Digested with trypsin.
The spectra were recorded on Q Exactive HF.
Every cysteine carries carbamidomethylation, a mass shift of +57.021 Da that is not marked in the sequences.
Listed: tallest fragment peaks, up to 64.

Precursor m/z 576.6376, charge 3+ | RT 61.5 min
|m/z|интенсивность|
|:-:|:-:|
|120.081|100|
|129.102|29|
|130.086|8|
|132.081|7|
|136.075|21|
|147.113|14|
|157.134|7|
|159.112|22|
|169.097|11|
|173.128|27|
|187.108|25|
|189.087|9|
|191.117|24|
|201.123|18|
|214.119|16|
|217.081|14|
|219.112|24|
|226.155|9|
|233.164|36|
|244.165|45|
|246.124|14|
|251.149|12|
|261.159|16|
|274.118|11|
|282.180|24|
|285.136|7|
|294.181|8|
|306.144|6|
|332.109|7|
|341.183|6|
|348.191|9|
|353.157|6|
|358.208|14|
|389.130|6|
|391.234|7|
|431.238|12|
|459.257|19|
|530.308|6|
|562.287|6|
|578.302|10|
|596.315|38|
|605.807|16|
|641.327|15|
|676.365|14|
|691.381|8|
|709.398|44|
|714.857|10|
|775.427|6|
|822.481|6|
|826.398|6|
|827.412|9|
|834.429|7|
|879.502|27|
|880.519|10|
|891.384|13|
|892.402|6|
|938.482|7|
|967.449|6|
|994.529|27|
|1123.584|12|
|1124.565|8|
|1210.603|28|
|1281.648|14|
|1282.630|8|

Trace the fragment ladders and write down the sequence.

The precursor appears at m/z 576.6376 with charge 3+; its neutral mass is 1726.891 Da.

y series from the C-terminal end, starting value H2O + H+ (19.018):
y1 147.113: +128.095 = K
y2 244.165: +97.052 = P
y3 358.208: +114.043 = N
y4 459.257: +101.049 = T
y5 596.315: +137.058 = H
y6 709.398: +113.083 = L/I
y7 822.481: +113.083 = L/I
y8 879.502: +57.021 = G
y9 994.529: +115.027 = D
y10 1123.584: +129.055 = E
y11 1210.603: +87.019 = S
y12 1281.648: +71.045 = A
Beyond the last y ion, up to the whole peptide (MH+): 446.25 = an open gap

Partial sequence: (446.25 Da)ASEDGLLHTNPK. L stands for leucine or isoleucine, which have the same mass.

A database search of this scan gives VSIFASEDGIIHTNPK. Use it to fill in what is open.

The gap of 446.25 is VSIF, calculated 446.253.
Peptide mass: 1726.889 Da (calculated).

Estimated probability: 99%
Fragment assignments: y1 147.113; y2 244.165; y3 358.208; y4 459.257; y5 596.315; y6 709.398; y7 822.481; y8 879.502; y9 994.529; y10 1123.584; y10++ 562.287; y11 1210.603; y11++ 605.807; y12 1281.648; y12++ 641.327; y13++ 714.857; b2 187.108; y1-H2O 129.102; y1-NH3 130.086; y2-H2O 226.155; y3-NH3 341.183; y5-H2O 578.302; y6-H2O 691.381; b2-H2O 169.097; b3-H2O 282.180; a2 159.112; int(SI-CO) 173.128; int(SE-CO) 189.087; int(FA-CO) 191.117; int(SI) 201.123; int(SE) 217.081; int(FA) 219.112; int(IF-CO) 233.164; int(IH) 251.149; int(IF) 261.159; int(FAS) 306.144; int(SED) 332.109; int(SIF) 348.191; int(HTN) 353.157; int(SEDG) 389.130; imm. F 120.081